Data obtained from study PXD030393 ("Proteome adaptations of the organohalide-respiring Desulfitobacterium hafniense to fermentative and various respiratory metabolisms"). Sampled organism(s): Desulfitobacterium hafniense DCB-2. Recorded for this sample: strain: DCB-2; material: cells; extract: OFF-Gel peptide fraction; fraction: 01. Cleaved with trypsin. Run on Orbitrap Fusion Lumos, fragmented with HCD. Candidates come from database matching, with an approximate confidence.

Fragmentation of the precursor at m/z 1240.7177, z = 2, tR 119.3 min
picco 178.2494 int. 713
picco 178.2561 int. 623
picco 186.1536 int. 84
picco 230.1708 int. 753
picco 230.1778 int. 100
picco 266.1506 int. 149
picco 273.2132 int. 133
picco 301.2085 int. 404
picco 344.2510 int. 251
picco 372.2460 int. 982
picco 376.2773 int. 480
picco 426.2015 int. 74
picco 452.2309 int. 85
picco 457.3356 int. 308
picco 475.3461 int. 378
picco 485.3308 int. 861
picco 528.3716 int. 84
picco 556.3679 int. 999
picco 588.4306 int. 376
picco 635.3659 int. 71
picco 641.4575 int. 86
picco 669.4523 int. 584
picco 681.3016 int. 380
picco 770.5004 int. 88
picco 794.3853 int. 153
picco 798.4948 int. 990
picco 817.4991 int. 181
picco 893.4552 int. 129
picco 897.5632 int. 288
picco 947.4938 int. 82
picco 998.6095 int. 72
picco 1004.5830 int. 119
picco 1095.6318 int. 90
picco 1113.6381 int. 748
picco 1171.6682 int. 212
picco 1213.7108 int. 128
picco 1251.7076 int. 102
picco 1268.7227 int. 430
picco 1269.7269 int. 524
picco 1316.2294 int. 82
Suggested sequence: (tmt)-AAIALEVTDVPPAWNDIVK(tmt) (0.99)
Mods: a TMT 6/10/11-plex tag on the N-terminus and a TMT 6/10/11-plex tag on K19
Error: +4.7 ppm
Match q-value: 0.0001
Source protein: CO dehydrogenase/acetyl-CoA synthase delta subunit, TIM barrel (Dhaf_2793, B8FX98)
Location: 54-72
Organism: Desulfitobacterium hafniense
Neutral mass: 2479.421 Da
Explained peaks: 376.2773: y1 | 475.3461: y2 | 588.4306: y3 | 817.4991: y5 | 1171.6682: y8 | 1268.7227: y9 | 301.2085: b1 | 372.2460: b2 | 485.3308: b3 | 556.3679: b4 | 669.4523: b5 | 798.4948: b6 | 897.5632: b7 | 998.6095: b8 | 1113.6381: b9 | 1251.7076: y9-NH3 | 1095.6318: b9-H2O | 273.2132: a1 | 344.2510: a2 | 457.3356: a3 | 528.3716: a4 | 641.4575: a5 | 770.5004: a6 | 266.1506: PPA internal | 452.2309: PPAW internal | 681.3016: PPAWND internal | 230.1708: cleaved tag | 1269.7269: y9+i